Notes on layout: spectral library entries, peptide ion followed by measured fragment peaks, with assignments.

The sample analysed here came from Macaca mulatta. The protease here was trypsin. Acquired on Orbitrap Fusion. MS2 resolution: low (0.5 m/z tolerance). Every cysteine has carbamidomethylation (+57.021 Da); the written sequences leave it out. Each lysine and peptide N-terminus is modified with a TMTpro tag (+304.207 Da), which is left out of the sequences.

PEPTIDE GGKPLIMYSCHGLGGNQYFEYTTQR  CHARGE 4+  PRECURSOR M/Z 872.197
587.92 32 b6²⁺
588.45 18
637.39 61 b12³⁺
637.76 35
638.11 19
653.39 29 b7²⁺
666.07 26
668.39 30 y5
675.04 43
675.58 32
694.43 29 b14³⁺
713.20 23
735.05 19 b8²⁺
751.07 19
751.42 30 b16³⁺
778.54 19 b9²⁺
793.94 69 b17³⁺
794.44 20
848.12 31
848.92 32
849.41 17
858.58 19 b10²⁺
860.86 21
888.07 24
891.92 20
893.06 19
897.47 19 b19³⁺
909.91 18
916.62 21
920.20 22
927.15 18 b11²⁺
933.05 26
934.21 22
934.87 23
937.99 23
938.56 27
940.45 39 b20³⁺
940.81 18
944.45 55 y7
945.51 29 y7 M+1
949.16 23
954.53 19
966.55 24
971.16 19
973.05 17
975.12 22
976.88 21
982.06 28
995.05 30
1009.19 17
1013.17 18
1034.13 21
1036.40 19
1103.65 19
1107.62 27 y8
1108.56 18 y8 M+1
1109.44 100
1109.96 23
1110.64 37
1111.04 34
1111.53 55
1463.80 32 y12
1464.78 39
1634.86 19
P(correct): 0.99

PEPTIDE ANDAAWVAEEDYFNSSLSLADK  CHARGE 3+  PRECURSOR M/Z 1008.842
446.25 12
451.28 27 y1
566.35 74 y2
567.29 15 y2 M+1
637.39 100 y3
638.36 19 y3 M+1
747.38 35 b5
750.44 46 y4
751.35 11 y4 M+1
820.35 12 b12²⁺
820.89 11
837.48 85 y5
838.50 23 y5 M+1
844.60 13
886.82 12
894.49 11
907.51 16
933.47 26 b6
940.82 12
950.52 20 y6
962.88 12
968.23 19
975.14 44
975.92 12
979.21 43
989.99 23
990.76 19
991.29 18
994.48 35 b15²⁺
994.95 21
997.04 11 y15²⁺
1020.40 12
1029.52 19
1032.58 55 b7
1033.50 19 b7 M+1
1037.57 27 y7
1039.79 20
1061.49 22
1065.47 14
1072.74 15
1078.05 13
1085.43 31
1085.99 33
1086.51 27
1103.62 26 b8
1116.27 19
1124.61 19 y8
1125.57 12 y8 M+1
1129.10 12 b18-H2O²⁺
1138.05 11 b18²⁺
1138.96 13
1185.51 15 b19-H2O²⁺
1186.03 37
1186.48 17
1221.59 11
1230.03 12 b20²⁺
1230.51 18
1232.62 16 b9
1249.56 14
1250.08 18
1273.13 14
1273.57 11
1361.62 19 b10
1362.48 13 b10 M+1
P(correct): 0.99